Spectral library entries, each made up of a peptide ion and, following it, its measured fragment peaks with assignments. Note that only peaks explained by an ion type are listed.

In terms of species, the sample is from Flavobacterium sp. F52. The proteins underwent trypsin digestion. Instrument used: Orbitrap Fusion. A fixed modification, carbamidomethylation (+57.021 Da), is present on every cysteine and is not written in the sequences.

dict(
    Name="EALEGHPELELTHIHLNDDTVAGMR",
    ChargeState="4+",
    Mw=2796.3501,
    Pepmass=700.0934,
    ms2=[(363.1803,24,"y(3)+"),(434.2166,97,"y(4)+"),(437.2141,12,"LEGH internal"),(533.2842,56,"y(5)+"),(614.7890,22,"y(11)++"),(619.2798,16,"b(6)-H2O+"),(634.3319,52,"y(6)+"),(637.2921,12,"b(6)+"),(650.0701,12,"y(23)++++"),(650.3207,13,"y(23)++++ isotope"),(695.5902,65,"precursor-H2O++++"),(695.8397,95,"precursor-NH3++++"),(696.0905,100,"precursor-NH3++++ isotope"),(721.0270,21,"y(19)+++"),(739.8547,13,"y(13)++"),(749.3607,17,"y(7)+"),(785.7158,21,"y(21)+++"),(790.3862,32,"y(14)++"),(828.7320,31,"y(22)+++"),(866.4271,52,"y(23)+++"),(890.1011,11,"y(24)+++"),(890.4366,25,"y(24)+++ isotope"),(978.4156,14,"y(9)+"),(1081.0312,33,"y(19)++"),(1124.0320,13,"b(20)-H2O++"),(1124.5364,22,"b(20)-NH3++")]
)
Match probability: 99%

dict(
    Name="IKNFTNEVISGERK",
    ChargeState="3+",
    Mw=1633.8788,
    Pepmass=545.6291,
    ms2=[(489.2758,33,"y(4)+"),(566.8003,12,"y(10)++"),(576.3069,100,"y(5)+"),(640.3299,10,"y(11)++"),(689.3912,98,"y(6)+"),(697.3530,44,"y(12)++"),(761.3997,21,"y(13)++"),(761.9030,21,"y(13)++ isotope"),(788.4567,19,"y(7)+"),(847.4283,33,"b(7)+"),(946.4989,18,"b(8)+")]
)
Match probability: 99%

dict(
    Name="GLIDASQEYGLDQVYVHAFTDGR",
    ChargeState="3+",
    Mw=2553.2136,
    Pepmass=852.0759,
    ms2=[(357.1747,13,"LDQ internal"),(399.2256,24,"b(4)+"),(442.2636,14,"a(5)+"),(448.2166,11,"y(4)+"),(470.2570,16,"b(5)+"),(595.2794,12,"y(5)+"),(646.8159,19,"y(11)++"),(666.3187,31,"y(6)+"),(667.3332,15,"b(7)-H2O+"),(704.3398,23,"y(12)++"),(760.8733,13,"y(13)++"),(761.3708,16,"y(13)++ isotope"),(789.3860,71,"y(14)++"),(789.8902,77,"y(14)++ isotope"),(795.3768,25,"y(21)+++"),(795.7081,53,"y(21)+++ isotope"),(803.3711,34,"y(7)+"),(814.3956,21,"b(8)+"),(846.0728,21,"precursor-H2O+++"),(870.9172,43,"y(15)++"),(871.4185,73,"y(15)++ isotope"),(935.4362,60,"y(16)++"),(999.4669,51,"y(17)++"),(1042.9857,100,"y(18)++"),(1069.9963,15,"y(19)-NH3++"),(1078.4989,28,"y(19)++"),(1136.0162,78,"y(20)++")]
)
Match probability: 98%

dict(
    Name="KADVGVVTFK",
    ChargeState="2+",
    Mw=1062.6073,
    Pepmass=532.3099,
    ms2=[(256.1640,11,"VGV internal"),(294.1818,27,"y(2)+"),(297.1552,14,"b(3)-H2O+"),(343.1615,14,"ADVG internal"),(371.1911,15,"DVGV internal"),(395.2279,47,"y(3)+"),(414.2349,26,"b(4)+"),(443.2601,14,"a(5)+"),(471.2606,14,"b(5)+"),(494.2967,34,"y(4)+"),(523.3008,14,"precursor-H2O++"),(523.7981,59,"precursor-NH3++"),(570.3222,52,"b(6)+"),(650.3834,100,"y(6)+"),(652.3637,12,"b(7)-NH3+"),(669.3912,46,"b(7)+"),(749.4526,47,"y(7)+"),(752.4258,23,"b(8)-H2O+"),(770.4423,34,"b(8)+"),(864.4774,83,"y(8)+"),(899.4887,12,"b(9)-H2O+"),(917.5009,16,"b(9)+"),(935.5168,81,"y(9)+")]
)
Match probability: 99%